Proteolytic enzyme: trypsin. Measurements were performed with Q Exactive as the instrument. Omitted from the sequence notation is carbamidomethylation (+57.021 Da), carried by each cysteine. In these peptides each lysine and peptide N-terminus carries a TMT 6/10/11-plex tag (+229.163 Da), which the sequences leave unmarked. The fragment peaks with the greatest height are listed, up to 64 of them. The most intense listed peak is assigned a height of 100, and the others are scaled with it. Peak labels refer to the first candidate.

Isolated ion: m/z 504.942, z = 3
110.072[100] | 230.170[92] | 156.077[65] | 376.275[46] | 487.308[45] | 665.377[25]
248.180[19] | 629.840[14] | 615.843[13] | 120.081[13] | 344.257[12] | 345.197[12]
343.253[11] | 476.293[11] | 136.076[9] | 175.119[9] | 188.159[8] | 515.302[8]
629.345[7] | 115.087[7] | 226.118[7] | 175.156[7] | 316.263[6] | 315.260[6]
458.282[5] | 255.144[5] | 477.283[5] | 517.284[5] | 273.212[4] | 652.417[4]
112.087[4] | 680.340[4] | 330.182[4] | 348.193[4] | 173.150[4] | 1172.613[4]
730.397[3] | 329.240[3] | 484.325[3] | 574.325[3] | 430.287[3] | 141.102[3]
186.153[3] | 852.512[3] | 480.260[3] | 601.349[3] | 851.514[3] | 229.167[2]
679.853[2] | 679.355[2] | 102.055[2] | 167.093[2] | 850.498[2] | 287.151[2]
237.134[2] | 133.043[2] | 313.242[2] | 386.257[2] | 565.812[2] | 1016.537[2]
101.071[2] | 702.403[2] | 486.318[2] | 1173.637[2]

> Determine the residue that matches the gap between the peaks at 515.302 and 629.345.
A residue mass of 114.043, that of asparagine (N), matches the observed gap of 114.043.

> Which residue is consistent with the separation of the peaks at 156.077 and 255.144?
The match is valine (V): gap 99.067, residue mass 99.068.

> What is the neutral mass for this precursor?
1511.804 Da, where the mass equals 3 times (m/z − 1.00728).

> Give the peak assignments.
156.077 = y1, 255.144 = y2, 480.260 = y4, 345.197 = b1, 458.282 = b2, 515.302 = b3, 629.345 = b4, 730.397 = b5, 517.284 = b7^2, 565.812 = b8^2, 629.840 = b9^2, 237.134 = y2-H2O, 1016.537 = b7-NH3, 430.287 = a2, 487.308 = a3, 601.349 = a4, 226.118 = int PQ, 101.071 = Q immonium, 110.072 = H immonium, 112.087 = R-NH3 immonium, 120.081 = F immonium, 230.170 = intact tag

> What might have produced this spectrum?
{"DLGNTFRPQVH": "near certain, 99%"}